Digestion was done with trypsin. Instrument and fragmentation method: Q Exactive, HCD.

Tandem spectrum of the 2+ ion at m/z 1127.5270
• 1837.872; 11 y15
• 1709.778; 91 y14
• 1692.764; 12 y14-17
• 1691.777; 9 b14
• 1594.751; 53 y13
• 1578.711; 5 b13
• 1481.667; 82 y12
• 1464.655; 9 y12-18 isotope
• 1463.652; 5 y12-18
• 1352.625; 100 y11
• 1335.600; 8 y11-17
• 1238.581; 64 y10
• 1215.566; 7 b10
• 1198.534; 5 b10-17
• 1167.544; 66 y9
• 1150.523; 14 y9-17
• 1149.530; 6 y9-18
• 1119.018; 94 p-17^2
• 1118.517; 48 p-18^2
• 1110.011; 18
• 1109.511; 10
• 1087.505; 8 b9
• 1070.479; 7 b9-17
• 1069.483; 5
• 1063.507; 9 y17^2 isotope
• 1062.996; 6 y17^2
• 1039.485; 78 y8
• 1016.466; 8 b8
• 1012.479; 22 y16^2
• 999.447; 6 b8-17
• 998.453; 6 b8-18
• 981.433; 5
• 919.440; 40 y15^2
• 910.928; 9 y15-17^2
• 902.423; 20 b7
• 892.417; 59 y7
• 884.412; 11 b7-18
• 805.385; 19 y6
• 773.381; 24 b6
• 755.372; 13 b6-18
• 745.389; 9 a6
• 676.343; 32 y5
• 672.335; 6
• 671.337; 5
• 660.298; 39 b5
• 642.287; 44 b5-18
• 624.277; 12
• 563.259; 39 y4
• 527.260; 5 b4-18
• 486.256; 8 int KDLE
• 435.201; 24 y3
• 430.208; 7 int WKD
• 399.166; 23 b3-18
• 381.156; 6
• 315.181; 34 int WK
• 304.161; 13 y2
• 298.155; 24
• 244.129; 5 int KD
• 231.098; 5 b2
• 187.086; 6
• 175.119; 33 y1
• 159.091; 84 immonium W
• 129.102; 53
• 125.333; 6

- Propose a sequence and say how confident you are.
  ETWKDLENAQFSEIQMER [confident]

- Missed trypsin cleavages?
  The missed-cleavage count is 1, with no cut after K4.

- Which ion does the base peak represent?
  The identity of the m/z 1352.625 peak is y11: the last 11 residues (NAQFSEIQMER), charge 1+.

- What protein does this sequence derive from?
  Thiol S-methyltransferase TMT1B (TMT1B, Q6UX53), residues 207 to 224.

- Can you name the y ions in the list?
  y1, y2, y3, y4, y5, y6, y7, y8, y9, y10, y11, y12, y13, y14, y15, y16 and y17.